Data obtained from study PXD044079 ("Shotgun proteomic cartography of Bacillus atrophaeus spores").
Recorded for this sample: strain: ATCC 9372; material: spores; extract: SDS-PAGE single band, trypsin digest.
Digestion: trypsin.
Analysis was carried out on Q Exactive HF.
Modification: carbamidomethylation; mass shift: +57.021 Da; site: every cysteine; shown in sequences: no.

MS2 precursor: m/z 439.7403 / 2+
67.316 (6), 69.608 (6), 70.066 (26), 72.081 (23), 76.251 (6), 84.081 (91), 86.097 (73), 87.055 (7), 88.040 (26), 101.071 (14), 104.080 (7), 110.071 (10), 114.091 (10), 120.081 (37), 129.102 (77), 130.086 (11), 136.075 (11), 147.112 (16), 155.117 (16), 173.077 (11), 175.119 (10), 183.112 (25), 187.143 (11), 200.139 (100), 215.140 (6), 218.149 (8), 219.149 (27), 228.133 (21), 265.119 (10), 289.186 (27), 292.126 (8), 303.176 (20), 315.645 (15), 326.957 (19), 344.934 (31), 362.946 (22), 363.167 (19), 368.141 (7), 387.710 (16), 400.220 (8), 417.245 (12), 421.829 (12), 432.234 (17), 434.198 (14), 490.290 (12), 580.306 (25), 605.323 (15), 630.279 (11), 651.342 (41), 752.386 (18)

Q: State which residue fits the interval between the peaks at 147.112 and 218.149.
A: Spacing 71.037 -> alanine (A), residue mass 71.037.

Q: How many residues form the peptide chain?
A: The peptide has 8 residues.

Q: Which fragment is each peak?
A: 84.08 imm(K-NH3), 86.10 imm(L/I), 87.06 a_1, 101.07 imm(Q), 129.10 y_1-H2O, 130.09 y_1-NH3, 136.08 imm(Y), 147.11 y_1, 200.14 a_2, 218.15 y_2, 228.13 b_2, 289.19 y_3, 363.17 int(AYQ), 400.22 y_4-NH3, 417.25 y_4, 434.20 int(AYQA), 580.31 y_5, 651.34 y_6

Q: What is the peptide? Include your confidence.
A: NLAYQAAK
Certainty: firm
Also possible: none in contention

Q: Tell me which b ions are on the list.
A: b2.